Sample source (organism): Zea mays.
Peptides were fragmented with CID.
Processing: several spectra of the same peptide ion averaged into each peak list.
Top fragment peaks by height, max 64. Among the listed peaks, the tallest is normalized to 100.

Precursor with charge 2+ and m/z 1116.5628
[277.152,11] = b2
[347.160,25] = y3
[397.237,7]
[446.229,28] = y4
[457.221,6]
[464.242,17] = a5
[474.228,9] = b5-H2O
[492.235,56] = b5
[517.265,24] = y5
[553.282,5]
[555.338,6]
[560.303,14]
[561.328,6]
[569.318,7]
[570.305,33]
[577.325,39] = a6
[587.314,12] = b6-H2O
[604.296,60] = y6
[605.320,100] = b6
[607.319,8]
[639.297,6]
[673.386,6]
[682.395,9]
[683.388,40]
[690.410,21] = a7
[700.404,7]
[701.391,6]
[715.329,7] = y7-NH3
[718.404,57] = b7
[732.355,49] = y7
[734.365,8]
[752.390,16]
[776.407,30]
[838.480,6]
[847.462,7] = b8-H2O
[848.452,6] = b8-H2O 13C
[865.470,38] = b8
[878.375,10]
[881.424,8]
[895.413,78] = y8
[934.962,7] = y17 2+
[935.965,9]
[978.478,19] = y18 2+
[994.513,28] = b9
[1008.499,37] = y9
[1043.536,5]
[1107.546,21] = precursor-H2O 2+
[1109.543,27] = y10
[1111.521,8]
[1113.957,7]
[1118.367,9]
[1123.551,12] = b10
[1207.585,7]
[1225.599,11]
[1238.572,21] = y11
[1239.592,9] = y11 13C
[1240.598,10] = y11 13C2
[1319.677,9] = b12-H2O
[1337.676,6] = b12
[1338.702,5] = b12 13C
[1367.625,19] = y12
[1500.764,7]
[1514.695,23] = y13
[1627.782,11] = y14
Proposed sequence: YISGAILFEETLYQSAVDGR - confident, 99%
PTMs: none; Chemical formula: C101H154N24O33; Theoretical neutral mass: 2231.1110 Da; Share of listed intensity explained: 75%; Order not fixed by the main ion series: Y1-I2, G4-A5, D18-R20